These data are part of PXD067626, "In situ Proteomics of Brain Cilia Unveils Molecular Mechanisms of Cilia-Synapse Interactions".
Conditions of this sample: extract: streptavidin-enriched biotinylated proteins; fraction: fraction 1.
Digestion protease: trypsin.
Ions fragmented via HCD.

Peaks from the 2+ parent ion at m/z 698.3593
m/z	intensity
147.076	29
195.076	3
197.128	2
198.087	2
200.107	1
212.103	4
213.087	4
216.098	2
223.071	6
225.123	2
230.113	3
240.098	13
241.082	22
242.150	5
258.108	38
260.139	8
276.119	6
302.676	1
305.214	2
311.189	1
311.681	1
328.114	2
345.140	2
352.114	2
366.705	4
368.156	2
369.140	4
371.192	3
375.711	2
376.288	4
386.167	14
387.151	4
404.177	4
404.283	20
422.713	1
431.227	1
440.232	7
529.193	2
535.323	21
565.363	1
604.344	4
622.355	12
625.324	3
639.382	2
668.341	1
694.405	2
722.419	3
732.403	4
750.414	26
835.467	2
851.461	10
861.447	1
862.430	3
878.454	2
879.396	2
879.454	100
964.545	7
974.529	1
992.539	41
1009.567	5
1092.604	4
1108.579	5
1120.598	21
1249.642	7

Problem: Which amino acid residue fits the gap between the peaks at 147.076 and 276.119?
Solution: The residue matching the gap of 129.043 is glutamate (E), residue mass 129.043.

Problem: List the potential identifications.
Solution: [TMTpro]-VMSQEIQEQ
Probability correct: 0.99

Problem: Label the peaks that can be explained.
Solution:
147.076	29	y1
195.076	3	?
197.128	2	?
198.087	2	SQ-H2O internal
200.107	1	?
212.103	4	?
213.087	4	?
216.098	2	SQ internal
223.071	6	?
225.123	2	?
230.113	3	?
240.098	13	?
241.082	22	?
242.150	5	IQ internal
258.108	38	y2-H2O
260.139	8	?
276.119	6	y2
302.676	1	?
305.214	2	whole tag
311.189	1	?
311.681	1	?
328.114	2	?
345.140	2	SQE internal
352.114	2	?
366.705	4	?
368.156	2	?
369.140	4	?
371.192	3	QEI internal
375.711	2	?
376.288	4	a1
386.167	14	y3-H2O
387.151	4	y3-NH3
404.177	4	y3
404.283	20	b1
422.713	1	?
431.227	1	?
440.232	7	?
529.193	2	?
535.323	21	b2
565.363	1	?
604.344	4	b3-H2O
622.355	12	b3
625.324	3	?
639.382	2	?
668.341	1	?
694.405	2	?
722.419	3	a4
732.403	4	b4-H2O
750.414	26	b4
835.467	2	?
851.461	10	a5
861.447	1	b5-H2O
862.430	3	b5-NH3
878.454	2	?
879.396	2	?
879.454	100	b5
964.545	7	a6
974.529	1	b6-H2O
992.539	41	b6
1009.567	5	?
1092.604	4	a7
1108.579	5	?
1120.598	21	b7
1249.642	7	b8

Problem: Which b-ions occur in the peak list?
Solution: b1, b2, b3, b4, b5, b6, b7 and b8.

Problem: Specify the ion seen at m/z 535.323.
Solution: The ion b2 accounts for m/z 535.323: the first 2 residues (VM), charge 1+.

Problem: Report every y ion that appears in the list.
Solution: y1, y2 and y3.

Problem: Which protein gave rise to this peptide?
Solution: Cytoplasmic dynein 1 heavy chain 1 (Dync1h1, Q9JHU4), residues 3253 to 3261.